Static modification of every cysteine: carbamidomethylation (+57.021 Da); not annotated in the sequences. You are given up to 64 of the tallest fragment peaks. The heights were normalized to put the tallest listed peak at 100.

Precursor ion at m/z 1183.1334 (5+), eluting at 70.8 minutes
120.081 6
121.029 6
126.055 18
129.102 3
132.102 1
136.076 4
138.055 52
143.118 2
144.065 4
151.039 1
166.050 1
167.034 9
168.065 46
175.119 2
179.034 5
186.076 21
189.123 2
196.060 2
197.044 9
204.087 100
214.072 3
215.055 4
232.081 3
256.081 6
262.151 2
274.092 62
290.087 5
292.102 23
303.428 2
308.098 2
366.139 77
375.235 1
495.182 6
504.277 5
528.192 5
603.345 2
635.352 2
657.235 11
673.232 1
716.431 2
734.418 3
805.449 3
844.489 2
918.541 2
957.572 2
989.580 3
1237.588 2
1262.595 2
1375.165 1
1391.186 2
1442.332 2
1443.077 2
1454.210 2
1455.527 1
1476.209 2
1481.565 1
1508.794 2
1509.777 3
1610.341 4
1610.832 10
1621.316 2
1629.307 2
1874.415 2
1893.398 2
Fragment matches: 175.119 -> y1+; 262.151 -> y2+; 375.235 -> y3+; 504.277 -> y4+; 603.345 -> y5+; 716.431 -> y6+; 844.489 -> y7+; 957.572 -> y8+; 635.352 -> b6+; 734.418 -> b7+; 805.449 -> b8+; 918.541 -> b9+; 989.580 -> b10+; 138.055 -> HexNAc fragment oxonium; 144.065 -> HexNAc fragment oxonium; 168.065 -> HexNAc-2H2O oxonium; 186.076 -> HexNAc-H2O oxonium; 204.087 -> HexNAc oxonium; 274.092 -> NeuAc-H2O oxonium; 292.102 -> NeuAc oxonium; 366.139 -> HexHexNAc oxonium; 528.192 -> Hex2HexNAc oxonium; 657.235 -> HexHexNAcNeuAc oxonium; 1508.794 -> Y0++; 1610.341 -> Y1++; 120.081 -> imm F; 136.076 -> imm Y; 1610.832 -> Y1++ isotope
Match: VVHAVEVALATFNAESNGSYLQLVEISR, glycosylated (about 2895 Da of glycan, composition uncertain)
Chance of being right: 0.90
Could also be: none close
Measured neutral mass: 5910.631 Da

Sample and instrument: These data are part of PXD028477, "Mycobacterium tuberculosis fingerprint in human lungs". Species in the dataset: Homo sapiens and Mycobacterium tuberculosis H37Rv. Experimental condition: material: exhaled breath condensate; extract: total protein, trypsin digest. Digested with trypsin. The mass spectrometer was Q Exactive HF-X.